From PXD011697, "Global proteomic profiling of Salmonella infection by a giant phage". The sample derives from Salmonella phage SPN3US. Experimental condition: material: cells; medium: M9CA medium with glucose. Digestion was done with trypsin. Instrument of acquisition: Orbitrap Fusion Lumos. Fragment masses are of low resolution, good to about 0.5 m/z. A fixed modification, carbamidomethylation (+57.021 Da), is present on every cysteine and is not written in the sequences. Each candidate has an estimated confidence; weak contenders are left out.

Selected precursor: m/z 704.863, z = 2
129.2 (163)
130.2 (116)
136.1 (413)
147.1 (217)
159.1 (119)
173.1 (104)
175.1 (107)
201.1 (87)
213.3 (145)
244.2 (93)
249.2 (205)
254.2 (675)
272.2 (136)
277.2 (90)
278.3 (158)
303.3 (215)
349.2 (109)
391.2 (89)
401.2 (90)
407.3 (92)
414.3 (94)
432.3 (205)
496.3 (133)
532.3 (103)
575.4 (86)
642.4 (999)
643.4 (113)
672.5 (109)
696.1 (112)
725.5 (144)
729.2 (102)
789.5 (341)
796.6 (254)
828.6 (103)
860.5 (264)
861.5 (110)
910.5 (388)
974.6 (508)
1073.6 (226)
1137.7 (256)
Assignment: ASIYNAM(ox)PIEGVK
ID confidence: moderate, 65%
Could also be: ASIYNAM(ox)PLEGVK, very weak, 35%
The I/L forms fit the peaks equally well.
Peaks accounted for, taking the likeliest candidate: y1-H2O = 129.2, Imm-Y = 136.1, y1 = 147.1, b2 = 159.1, a3 = 244.2, b3-H2O = 254.2, b3 = 272.2, y3 = 303.3, a4 = 407.3, y4-H2O = 414.3, y4 = 432.3, b5-NH3 = 532.3, y6 = 642.4, y6 isotope = 643.4, parent-H2O++ = 696.1, y7 = 789.5, y8 = 860.5, y8 isotope = 861.5, y9 = 974.6, y10 = 1137.7